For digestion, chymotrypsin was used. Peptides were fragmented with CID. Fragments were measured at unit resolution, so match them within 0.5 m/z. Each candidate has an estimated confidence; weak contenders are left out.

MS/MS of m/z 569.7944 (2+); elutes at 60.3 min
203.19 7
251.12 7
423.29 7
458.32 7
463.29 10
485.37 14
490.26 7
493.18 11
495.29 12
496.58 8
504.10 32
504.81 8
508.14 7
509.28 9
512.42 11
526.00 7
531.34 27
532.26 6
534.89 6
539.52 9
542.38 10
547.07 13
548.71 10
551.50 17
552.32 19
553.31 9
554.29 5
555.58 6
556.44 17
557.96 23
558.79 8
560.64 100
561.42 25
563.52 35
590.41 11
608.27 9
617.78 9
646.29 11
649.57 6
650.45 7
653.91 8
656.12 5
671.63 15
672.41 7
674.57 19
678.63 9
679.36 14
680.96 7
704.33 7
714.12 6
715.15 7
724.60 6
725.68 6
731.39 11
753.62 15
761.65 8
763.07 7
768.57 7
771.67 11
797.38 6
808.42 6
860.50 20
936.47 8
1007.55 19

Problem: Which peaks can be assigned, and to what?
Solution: [(560.64, "precursor-H2O++"), (504.10, "b9++"), (531.34, "y5"), (860.50, "y8"), (1007.55, "b9"), (679.36, "b6"), (731.39, "y7"), (509.28, "b4"), (608.27, "b5"), (936.47, "b8"), (251.12, "a2"), (203.19, "y2"), (808.42, "b7"), (532.26, "y5 13C")]

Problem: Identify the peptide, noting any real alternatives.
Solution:
  FMETVAEKAL | very strong

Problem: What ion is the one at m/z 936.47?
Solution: m/z 936.47 is assigned as b8, that is, the first 8 residues (FMETVAEK), charge 1+.

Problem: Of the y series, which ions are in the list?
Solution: y2, y5, y7 and y8.

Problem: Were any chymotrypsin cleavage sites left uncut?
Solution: The count is 1, after F1.

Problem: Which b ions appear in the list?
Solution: b4, b5, b6, b7, b8 and b9.